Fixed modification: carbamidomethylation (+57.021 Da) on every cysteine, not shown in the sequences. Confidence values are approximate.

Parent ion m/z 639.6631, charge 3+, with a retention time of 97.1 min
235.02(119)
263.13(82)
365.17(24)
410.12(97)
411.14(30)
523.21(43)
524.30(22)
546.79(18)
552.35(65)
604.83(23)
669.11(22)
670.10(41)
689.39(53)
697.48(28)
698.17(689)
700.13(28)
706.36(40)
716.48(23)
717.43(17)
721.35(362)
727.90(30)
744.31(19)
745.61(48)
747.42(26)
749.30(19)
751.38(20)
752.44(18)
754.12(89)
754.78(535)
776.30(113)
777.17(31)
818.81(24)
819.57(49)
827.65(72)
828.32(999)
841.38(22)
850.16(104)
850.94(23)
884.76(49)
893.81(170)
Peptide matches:
- DFFIGNDALKKASAGYSL 90%
PTMs: none
Molecular formula: C88H133N21O27
Calculated monoisotopic mass: 1915.9680 Da
Intensity explained: 67%
Cleavages seen: 5 of 17
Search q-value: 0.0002
Protein: Actin-related protein 3 (act2, P32390)
Residues: 73-90
Species: Schizosaccharomyces pombe
Observed mass: 1915.967 Da
Stretches of unproven order: D1-F2, G5-Y16
Labelled peaks: a2 (235.02), b2 (263.13), b3 (410.12), b3 iso1 (411.14), b4 (523.21), y14++ (698.17), y15++ (754.78), y16++ (828.32), b16++ (850.16), b17++ (893.81)

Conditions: The sample under study is from Schizosaccharomyces pombe OY26. The digesting enzyme was Asp-N. Fragmentation by CID; spectra measured on LTQ Orbitrap Elite. The fragment scans are low resolution (about ±0.5 m/z).